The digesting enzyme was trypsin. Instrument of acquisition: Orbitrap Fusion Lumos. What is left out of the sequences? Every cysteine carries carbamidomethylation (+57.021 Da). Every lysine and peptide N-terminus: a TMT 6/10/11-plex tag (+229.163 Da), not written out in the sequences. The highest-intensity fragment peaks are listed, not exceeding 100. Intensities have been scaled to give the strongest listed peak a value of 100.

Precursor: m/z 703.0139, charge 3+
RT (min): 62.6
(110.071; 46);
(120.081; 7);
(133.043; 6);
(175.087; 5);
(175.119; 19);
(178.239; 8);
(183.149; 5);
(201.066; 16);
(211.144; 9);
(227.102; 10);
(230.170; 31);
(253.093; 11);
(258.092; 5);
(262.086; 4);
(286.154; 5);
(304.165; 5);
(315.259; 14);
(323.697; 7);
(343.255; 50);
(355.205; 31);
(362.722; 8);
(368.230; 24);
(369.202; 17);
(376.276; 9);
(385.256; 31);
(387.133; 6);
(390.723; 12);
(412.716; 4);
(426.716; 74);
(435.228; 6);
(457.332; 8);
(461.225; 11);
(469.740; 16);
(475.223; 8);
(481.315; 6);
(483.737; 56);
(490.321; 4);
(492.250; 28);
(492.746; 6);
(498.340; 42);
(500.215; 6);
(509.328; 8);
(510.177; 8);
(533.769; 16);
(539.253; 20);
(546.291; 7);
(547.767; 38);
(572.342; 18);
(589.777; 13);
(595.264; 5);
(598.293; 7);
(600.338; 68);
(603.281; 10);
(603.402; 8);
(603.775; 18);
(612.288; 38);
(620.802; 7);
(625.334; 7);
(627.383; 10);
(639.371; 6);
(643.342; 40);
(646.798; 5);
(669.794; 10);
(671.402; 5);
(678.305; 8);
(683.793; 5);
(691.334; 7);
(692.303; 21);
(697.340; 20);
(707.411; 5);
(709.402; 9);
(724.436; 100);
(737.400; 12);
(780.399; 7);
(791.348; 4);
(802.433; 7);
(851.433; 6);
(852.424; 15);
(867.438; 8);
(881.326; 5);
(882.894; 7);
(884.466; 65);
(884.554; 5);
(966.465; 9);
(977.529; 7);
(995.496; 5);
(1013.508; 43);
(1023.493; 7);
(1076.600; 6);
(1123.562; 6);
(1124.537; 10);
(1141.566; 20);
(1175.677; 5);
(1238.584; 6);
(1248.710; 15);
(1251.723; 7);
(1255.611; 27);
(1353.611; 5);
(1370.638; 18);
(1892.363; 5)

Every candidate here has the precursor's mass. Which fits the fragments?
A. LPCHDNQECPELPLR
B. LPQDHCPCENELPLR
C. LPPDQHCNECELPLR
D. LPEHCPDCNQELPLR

A.

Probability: 0.99
What each peak is: 110.071 is imm(H) | 133.043 is imm(C(cam)) | 175.119 is y1+ | 183.149 is int LP-CO | 211.144 is int LP | 227.102 is int PE | 230.170 is tag ion | 253.093 is int HD | 258.092 is int PC | 315.259 is a1+ | 343.255 is b1+ | 362.722 is y6++ | 368.230 is y3-NH3+ | 369.202 is b4++ | 385.256 is y3+ | 387.133 is int ECP | 426.716 is b5++ | 475.223 is b6-NH3++ | 481.315 is y4-NH3+ | 483.737 is b6++ | 498.340 is y4+ | 500.215 is int CPEL | 510.177 is int PCHD | 539.253 is b7-NH3++ | 547.767 is b7++ | 572.342 is a3+ | 600.338 is b3+ | 603.281 is b8-H2O++ | 603.775 is b8-NH3++ | 612.288 is b8++ | 627.383 is y5+ | 683.793 is b9-NH3++ | 692.303 is b9++ | 697.340 is prec-NH3+++ | 707.411 is y6-NH3+ | 709.402 is a4+ | 724.436 is y6+ | 737.400 is b4+ | 852.424 is b5+ | 867.438 is y7-NH3+ | 882.894 is y14++ | 884.466 is y7+ | 966.465 is b6+ | 995.496 is y8-H2O+ | 1013.508 is y8+ | 1123.562 is y9-H2O+ | 1124.537 is y9-NH3+ | 1141.566 is y9+ | 1238.584 is y10-NH3+ | 1255.611 is y10+ | 1353.611 is y11-NH3+ | 1370.638 is y11+